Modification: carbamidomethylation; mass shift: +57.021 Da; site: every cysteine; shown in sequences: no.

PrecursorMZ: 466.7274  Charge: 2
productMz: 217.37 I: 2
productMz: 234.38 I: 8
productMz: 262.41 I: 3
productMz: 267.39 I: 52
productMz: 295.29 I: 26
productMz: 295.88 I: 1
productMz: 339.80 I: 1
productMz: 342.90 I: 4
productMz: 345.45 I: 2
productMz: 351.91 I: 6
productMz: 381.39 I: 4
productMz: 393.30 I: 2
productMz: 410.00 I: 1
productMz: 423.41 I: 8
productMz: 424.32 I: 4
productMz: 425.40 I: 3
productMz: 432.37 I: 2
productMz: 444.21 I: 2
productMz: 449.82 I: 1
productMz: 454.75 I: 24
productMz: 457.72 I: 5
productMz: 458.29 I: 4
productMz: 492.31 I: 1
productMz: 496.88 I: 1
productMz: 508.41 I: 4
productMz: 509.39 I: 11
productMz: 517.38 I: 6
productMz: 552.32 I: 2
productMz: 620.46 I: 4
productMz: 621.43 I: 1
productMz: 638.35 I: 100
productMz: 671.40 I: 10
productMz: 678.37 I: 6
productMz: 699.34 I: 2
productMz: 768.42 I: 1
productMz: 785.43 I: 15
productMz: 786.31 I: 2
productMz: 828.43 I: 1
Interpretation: FFEQFSK (high)
PTMs: none
Molecular formula: C46H61N9O12
Theoretical neutral mass: 931.4440 Da
Cleavages seen: 5 of 6
Order not shown by the fragments: S6-K7
Marked peaks:
y2	234.38
y3	381.39
y4	509.39
y5	638.35
y6	785.43
y6++	393.30
b2	295.29
b5	699.34
y5-H2O	620.46
a2	267.39
a5	671.40

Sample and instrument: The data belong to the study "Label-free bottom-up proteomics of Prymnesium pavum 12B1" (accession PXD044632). Species: Prymnesium parvum. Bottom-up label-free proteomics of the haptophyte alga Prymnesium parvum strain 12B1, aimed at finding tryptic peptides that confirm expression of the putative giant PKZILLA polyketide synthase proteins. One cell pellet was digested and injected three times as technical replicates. Enzyme: trypsin. The mass spectrometer used was Orbitrap Fusion, with CID as the fragmentation method. The fragment scans are low resolution (about ±0.5 m/z).